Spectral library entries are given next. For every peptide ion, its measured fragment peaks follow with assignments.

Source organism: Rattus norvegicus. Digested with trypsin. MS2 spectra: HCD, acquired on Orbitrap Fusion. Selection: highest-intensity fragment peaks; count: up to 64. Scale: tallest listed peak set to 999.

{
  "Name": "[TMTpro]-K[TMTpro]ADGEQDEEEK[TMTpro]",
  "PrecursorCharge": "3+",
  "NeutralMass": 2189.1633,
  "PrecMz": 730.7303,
  "moz": [175.1194,175.1568,200.4976,226.4638,226.4712,226.4778,226.4832,226.4883,230.1705,232.1775,248.1945,282.6489,296.5629,305.2147,322.2418,335.2122,369.2630,388.2882,404.7805,405.2792,407.2574,433.2741,444.4780,451.3205,462.2945,490.8066,511.5825,534.3220,541.3287,562.3168,562.3547,580.3641,580.3893,582.4008,656.3353,659.3719,667.3925,676.8704,709.4067,763.4487,764.4463,766.4568,768.4634,805.9101,838.4469,923.5831,1016.0237,1017.5231,1018.0308,1018.5308,1063.5269,1081.5321,1112.4780,1195.6023,1197.6107,1267.5950,1285.6467,1326.6553,1453.6554,1708.0802,1745.6484,1867.9236,1879.9320,2139.8701],
  "height": [148,63,60,507,130,120,143,113,999,313,82,72,74,835,106,71,93,437,80,123,252,740,68,653,487,79,73,345,106,965,73,393,61,139,85,73,334,148,116,85,123,135,269,85,319,86,95,77,116,273,67,82,85,77,138,117,89,71,81,69,69,66,89,72],
  "assignment": ["","","","","","","","","","","","","","cleaved tag","","","b1^2","","b2^2","","","","","y1","b3^2","b4^2","","","","","y2-H2O","y2","","","","","","b7^2","y3","","","","","b9^2","y4","b3","","","","","y6-H2O","y6","","","","y8","","","y10","","","","",""]
}
Probability correct: 0.99

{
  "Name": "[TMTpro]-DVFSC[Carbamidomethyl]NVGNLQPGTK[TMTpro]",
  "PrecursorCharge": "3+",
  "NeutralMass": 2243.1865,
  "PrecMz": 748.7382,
  "moz": [120.0812,155.0818,172.0721,186.1242,200.1397,214.1190,225.5986,225.6047,228.1348,230.1707,232.1774,233.1808,240.1346,242.1503,248.0706,271.1406,275.0813,285.1560,305.2150,333.6933,344.7201,353.7253,362.1136,368.2043,377.2090,388.2888,402.7147,406.2628,408.7491,418.2995,420.2421,433.2731,451.3210,463.2843,491.3164,506.3273,519.3110,534.3224,552.3691,563.7809,577.3643,583.7792,591.3799,609.3906,619.3744,638.3854,649.3491,666.3797,688.4334,705.4409,705.8551,706.4433,720.4229,735.4012,753.4116,817.4728,822.4332,885.4473,895.4306,913.4426,999.4944,1027.4863,1126.5524,1183.5768],
  "height": [123,34,68,35,39,25,25,22,23,96,26,57,31,26,24,23,68,44,104,37,44,41,27,24,57,24,28,78,25,27,176,28,177,39,32,23,257,58,76,55,30,23,45,142,33,44,999,275,28,28,30,570,85,82,148,54,57,29,32,84,27,186,47,30],
  "assignment": ["imm. F","int. PG","int. GN","int. NV-CO","int. NL-CO","int. NV","","","int. NL","","","","","int. LQ","int. SC[Carbamidomethyl]","int. NVG","int. C[Carbamidomethyl]N","int. GNL","cleaved tag","","y4-H2O^2","y4^2","int. SC[Carbamidomethyl]N","","","","","","y5-H2O^2","","b1","","y1","","a2","","b2","","y2","","","","y3-H2O","y3","","a3","","b3","y4-H2O","","","y4","","b4-H2O","b4","y5-NH3","","a5","b5-H2O","b5","a6","b6","b7","b8"]
}
Probability correct: 0.99

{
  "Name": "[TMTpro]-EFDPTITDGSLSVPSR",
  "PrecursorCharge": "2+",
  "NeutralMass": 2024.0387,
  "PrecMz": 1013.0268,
  "moz": [147.9774,148.5304,156.1522,158.9866,175.1192,190.1459,202.1188,225.6492,225.6561,230.1706,233.1810,245.1246,259.4957,263.8209,297.6454,299.1723,305.2151,327.1674,342.1776,359.2044,372.2132,406.2628,434.2574,458.2726,528.2689,536.3164,545.3055,553.3304,579.2515,581.3260,654.3099,689.6296,696.0350,696.3536,751.8895,766.4182,784.4324,802.4429,894.4554,917.4705,1018.5170,1053.3423,1131.5962,1153.2662,1223.6127,1285.6719,1311.6877,1329.7024,1350.4547,1579.1080,1591.7864,1865.9211,1868.9161,1870.9207],
  "height": [22,19,20,18,127,19,28,105,118,81,22,40,20,21,18,19,80,23,139,232,22,37,227,34,22,23,29,33,21,70,22,18,18,478,23,20,36,999,71,33,91,20,30,26,21,78,101,881,19,22,26,26,24,25],
  "assignment": ["","","","","y1","","","","","","","y2-NH3","","","","","cleaved tag","","y3-NH3","y3","","a1","b1","y4","int. PTITD","","y5","a2","","b2","","","","b3","","","y8-H2O","y8","b5","y9","y10","","y11","","b8","","y13-H2O","y13","","","y15","","",""]
}
Probability correct: 0.99

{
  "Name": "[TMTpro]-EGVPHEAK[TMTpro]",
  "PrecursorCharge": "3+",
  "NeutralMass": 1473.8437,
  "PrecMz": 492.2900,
  "moz": [152.5102,162.1030,166.0614,175.1193,205.0944,207.1245,207.1298,225.7300,225.7387,225.7467,225.7551,225.7603,225.7657,230.1707,233.1808,235.1193,239.1146,239.6452,249.0983,267.1092,270.9768,281.6805,305.2150,329.1826,364.1621,365.2547,366.1415,376.7233,388.2883,394.7341,398.7363,399.7257,406.2621,412.7347,413.2346,426.2332,434.2578,435.1997,443.2594,451.3203,463.2847,504.0688,521.3571,522.3584,562.3531,589.3456,590.3481,605.9066,612.6055,633.3414,633.3898,651.4014,656.4477,687.3982,725.3774,728.3865,730.3960,788.4617,828.4749,885.5110,1005.9511,1153.0947,1166.6110,1345.0598],
  "height": [11,22,90,12,12,242,15,12,81,21,28,61,38,69,17,335,15,11,12,46,11,16,110,19,58,11,13,40,42,93,50,20,12,15,18,11,133,14,19,188,21,11,11,296,399,21,999,11,12,12,60,213,12,13,13,18,18,72,18,19,11,11,13,12],
  "assignment": ["","","","","","int. PH-CO","","","","","","","","","","int. PH","int. HE-CO","","int. HE-H2O","int. HE","","","cleaved tag","","int. PHE","","","","","y4^2","","","a1","b5^2","","","b1","int. PHEA","y5^2","y1","a2","","","y2","a3","","b3","","","","y3-H2O","y3","","b4","","","","y4","","y5","","","",""]
}
Probability correct: 0.99

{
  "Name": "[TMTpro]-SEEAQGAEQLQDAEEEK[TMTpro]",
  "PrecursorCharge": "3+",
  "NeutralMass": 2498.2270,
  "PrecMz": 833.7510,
  "moz": [120.3394,123.0913,123.3829,176.9811,198.1173,216.8317,230.1706,231.2166,232.1777,245.4754,258.1093,266.7402,303.3330,304.2312,305.2147,310.1726,312.7863,357.1773,361.1893,391.3056,392.2469,425.2176,440.2841,451.3207,453.7292,468.2789,569.3274,580.3636,597.3220,601.5425,601.8665,633.4127,640.3657,650.3336,668.3588,686.3685,709.4068,721.3708,793.3749,815.4279,838.4507,849.4290,906.4498,909.4868,977.4866,1024.5085,1070.2031,1106.5259,1380.0144,1434.8054,2168.7629],
  "height": [30,34,35,37,32,40,376,37,142,31,51,34,94,43,479,33,30,38,39,37,47,35,623,215,238,999,215,122,893,39,35,34,75,159,409,73,39,177,36,47,58,121,72,34,57,44,35,47,31,36,41],
  "assignment": ["","","","","","","","","","","","","","","cleaved tag","","","","","","b1","","","y1","","","","y2","","","","","","b3","","","y3","b4","","","y4","b5","b6","y5","b7","y6","","b8","","",""]
}
Probability correct: 0.99

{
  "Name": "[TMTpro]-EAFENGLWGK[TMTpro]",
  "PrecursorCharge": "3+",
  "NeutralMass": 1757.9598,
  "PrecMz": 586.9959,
  "moz": [120.0813,136.0762,141.1024,142.0655,144.0771,159.0920,170.0605,172.0720,187.0872,199.0868,225.5940,225.6009,226.0825,227.0819,230.1706,232.1774,233.1808,244.0937,245.0923,261.9575,266.0772,275.0231,277.1186,283.1046,287.5734,305.2152,339.1911,339.2015,351.1676,363.8649,388.2886,406.2632,434.2579,448.1842,451.3207,467.7347,476.7397,477.3000,487.2849,504.2913,505.2953,507.3394,508.3427,513.7122,563.3484,624.3679,634.3537,652.3641,677.3943,694.4221,753.4127,781.3657,781.4062,794.8483,798.4337,867.4557,895.4496,924.4761,934.4606,952.4712,978.6460,1020.5325,1037.5581,1065.5554],
  "height": [273,16,12,11,19,999,300,112,12,20,65,69,103,39,119,22,50,14,11,10,14,10,21,15,11,93,18,205,12,11,20,66,352,11,227,19,159,47,44,16,479,47,848,12,11,110,37,389,19,320,71,13,359,10,11,19,154,46,14,307,11,13,56,21],
  "assignment": ["imm. F","","","","int. NG-CO","imm. W","","int. NG","","","","","int. EN-H2O","","","","","int. EN","","","","","int. FE","","","cleaved tag","","y3-NH3^2","","","","a1","b1","int. FENG","y1","","","a2","b2-H2O","","b2","","y2","","","a3","b3-H2O","b3","y3-NH3","y3","a4","","b4","","","a5","b5","a6","b6-H2O","b6","","","a7","b7"]
}
Probability correct: 0.99